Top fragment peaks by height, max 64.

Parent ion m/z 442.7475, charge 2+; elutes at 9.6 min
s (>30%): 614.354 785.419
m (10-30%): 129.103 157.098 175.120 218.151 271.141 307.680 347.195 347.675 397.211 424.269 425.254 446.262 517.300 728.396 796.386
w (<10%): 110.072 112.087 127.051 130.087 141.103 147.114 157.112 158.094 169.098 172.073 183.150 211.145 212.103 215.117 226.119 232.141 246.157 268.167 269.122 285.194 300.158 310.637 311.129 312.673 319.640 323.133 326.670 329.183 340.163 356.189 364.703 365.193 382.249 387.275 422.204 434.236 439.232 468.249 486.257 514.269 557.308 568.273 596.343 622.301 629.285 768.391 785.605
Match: VGNPAVEAK (high, 99%)
PTMs: none; Theoretical neutral mass: 883.4763 Da; Mass error: +4.6 ppm; Bond coverage: 8 of 8; Source protein: Uncharacterized protein (C3Y92_18260, A0A4P6HQT2); Precursor neutral mass: 883.480 Da
Ion assignments: y(1) (147.114); y(2) (218.151); y(3) (347.195); y(4) (446.262); y(5) (517.300); y(6) (614.354); y(6)^2+ (307.680); y(7) (728.396); y(7)^2+ (364.703); y(8) (785.419); b(2) (157.098); b(3) (271.141); b(5) (439.232); y(1)-NH3 (130.087); y(3)-H2O (329.183); y(6)-H2O (596.343); y(7)-NH3^2+ (356.189); y(8)-NH3 (768.391); b(5)-NH3 (422.204); a(2) (129.103); parent-NH3^2+ (434.236); internal PA-CO (141.103); internal PA (169.098); internal GN (172.073); internal NP (212.103); internal PAV (268.167); internal AVE (300.158); internal GNPA (340.163); internal PAVE (397.211); internal PAVEA (468.249)

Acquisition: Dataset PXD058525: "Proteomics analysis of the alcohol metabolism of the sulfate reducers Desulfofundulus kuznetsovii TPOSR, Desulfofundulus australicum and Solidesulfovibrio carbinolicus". Recorded for this sample: material: cells; genotype: wild type; treatment: electron donor: methanol; dose: 20 mM; medium: sulfate basal medium with cobalt and vitamin B12; time: mid-exponential phase. Peptides were produced with trypsin as the protease. The peptide ions were fragmented by HCD; the mass spectrometer was Orbitrap Exploris 480.